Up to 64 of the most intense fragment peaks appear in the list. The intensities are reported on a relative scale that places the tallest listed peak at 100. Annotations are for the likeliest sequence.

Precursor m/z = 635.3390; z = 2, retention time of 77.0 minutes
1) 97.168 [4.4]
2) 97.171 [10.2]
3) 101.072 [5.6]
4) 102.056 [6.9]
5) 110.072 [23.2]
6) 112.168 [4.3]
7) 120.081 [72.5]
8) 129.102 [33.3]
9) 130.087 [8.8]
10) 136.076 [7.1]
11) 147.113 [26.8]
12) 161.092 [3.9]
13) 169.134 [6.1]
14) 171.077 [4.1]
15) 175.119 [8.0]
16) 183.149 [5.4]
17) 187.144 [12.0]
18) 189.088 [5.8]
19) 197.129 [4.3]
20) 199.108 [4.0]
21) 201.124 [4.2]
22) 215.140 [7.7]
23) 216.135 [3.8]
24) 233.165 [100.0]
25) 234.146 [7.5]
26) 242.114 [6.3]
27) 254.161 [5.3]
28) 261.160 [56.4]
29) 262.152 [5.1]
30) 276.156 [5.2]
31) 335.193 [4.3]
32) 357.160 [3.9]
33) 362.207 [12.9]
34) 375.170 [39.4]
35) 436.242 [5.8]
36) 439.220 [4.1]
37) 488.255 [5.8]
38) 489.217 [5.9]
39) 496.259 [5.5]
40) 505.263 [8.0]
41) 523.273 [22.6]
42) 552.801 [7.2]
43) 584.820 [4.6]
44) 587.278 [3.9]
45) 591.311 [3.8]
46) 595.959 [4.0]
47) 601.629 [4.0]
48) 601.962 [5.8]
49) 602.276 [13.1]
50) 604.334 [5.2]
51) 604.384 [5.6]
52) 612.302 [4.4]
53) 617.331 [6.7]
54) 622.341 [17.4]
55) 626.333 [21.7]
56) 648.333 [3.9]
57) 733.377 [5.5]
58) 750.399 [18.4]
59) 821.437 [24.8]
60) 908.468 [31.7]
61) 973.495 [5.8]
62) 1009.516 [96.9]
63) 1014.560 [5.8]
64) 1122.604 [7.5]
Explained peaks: 147.113 [y1 +K], 234.146 [y2 +S], 335.193 [y3 +T], 436.242 [y4 +T], 523.273 [y5 +S], 622.341 [y6 +V], 750.399 [y7 +Q], 821.437 [y8 +A], 908.468 [y9 +S], 1009.516 [y10 +T], 505.263 [y10^2], 1122.604 [y11 +L], 261.160 [b2 +FL], 362.207 [b3 +T], 648.333 [b6 +SAQ], 129.102 [y1-18], 130.087 [y1-17], 216.135 [y2-18], 604.334 [y6-18], 733.377 [y7-17], 496.259 [y10-18^2], 552.801 [y11-18^2], 233.165 [a2], 626.333 [prec-18^2], 161.092 [internal-TS-28], 171.077 [internal-TS-18], 187.144 [internal-LT-28], 189.088 [internal-TS], 197.129 [internal-LT-18], 215.140 [internal-LT], 101.072 [immonium Q], 120.081 [immonium F]
Proposed sequence: FLTSAQVSTTSK (confident)
Calculated mass: 1268.6612 Da
Precursor mass error: +1.7 ppm
Bond coverage: 11 of 11
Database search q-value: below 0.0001
Neutral mass: 1268.663 Da
Order not fixed by the main ion series: none

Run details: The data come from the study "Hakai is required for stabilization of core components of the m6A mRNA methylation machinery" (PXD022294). The sample under study is from Drosophila melanogaster. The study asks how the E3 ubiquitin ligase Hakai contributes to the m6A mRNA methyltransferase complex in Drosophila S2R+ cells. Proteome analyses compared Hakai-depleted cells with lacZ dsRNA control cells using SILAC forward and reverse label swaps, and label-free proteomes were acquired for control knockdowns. Experimental condition: strain: S2R+; material: cells; genotype: control knockdown (lacZ dsRNA). Cleaved with trypsin. The spectra come from Q Exactive Plus, and fragmentation was by HCD.